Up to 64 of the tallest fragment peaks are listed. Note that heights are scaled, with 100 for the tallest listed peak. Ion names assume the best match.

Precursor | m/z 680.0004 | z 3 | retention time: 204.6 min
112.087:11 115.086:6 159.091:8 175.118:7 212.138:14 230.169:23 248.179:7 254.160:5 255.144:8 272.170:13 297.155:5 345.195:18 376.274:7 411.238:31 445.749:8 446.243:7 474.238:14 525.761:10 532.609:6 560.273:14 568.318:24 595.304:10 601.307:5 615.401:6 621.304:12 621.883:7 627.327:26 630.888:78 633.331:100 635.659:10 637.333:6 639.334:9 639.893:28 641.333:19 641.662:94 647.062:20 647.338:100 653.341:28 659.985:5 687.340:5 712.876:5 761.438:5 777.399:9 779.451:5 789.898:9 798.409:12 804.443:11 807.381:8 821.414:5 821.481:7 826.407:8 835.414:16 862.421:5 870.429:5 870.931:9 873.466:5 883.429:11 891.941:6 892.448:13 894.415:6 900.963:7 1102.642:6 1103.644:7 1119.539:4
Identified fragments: 175.12 -> y1 +R | 272.17 -> y2 +P | 568.32 -> y5 +PAQ | 411.24 -> y7²⁺ +PR | 345.20 -> b1 +[TMT6plex]-D | 474.24 -> b2 +E | 621.30 -> b3 +F | 807.38 -> b4 +W | 894.42 -> b5 +S | 525.76 -> b6²⁺ +R | 254.16 -> y2-H2O | 255.14 -> y2-NH3 | 804.44 -> y7-NH3 | 445.75 -> y8-H3PO4²⁺ | 798.41 -> y13-H3PO4²⁺ | 1119.54 -> b7-H3PO4 | 560.27 -> b7-H3PO4²⁺ | 446.24 -> a2 | 647.34 -> p-H3PO4³⁺ | 297.16 -> internal PAQ | 112.09 -> immonium R-NH3 | 159.09 -> immonium W | 230.17 -> cleaved tag
Proposed sequence: [TMT6plex]-DEFWSRS[Phospho]PRPAQPR (99%)
Explained intensity: 36% | Cleavages seen: 10 of 13

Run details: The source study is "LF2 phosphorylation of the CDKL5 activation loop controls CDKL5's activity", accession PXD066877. Sample source (organism): Chlamydomonas reinhardtii. Sample conditions: method: TMT 6-plex, Q Exactive Plus. Enzyme used for proteolysis: trypsin. Dissociation method: HCD.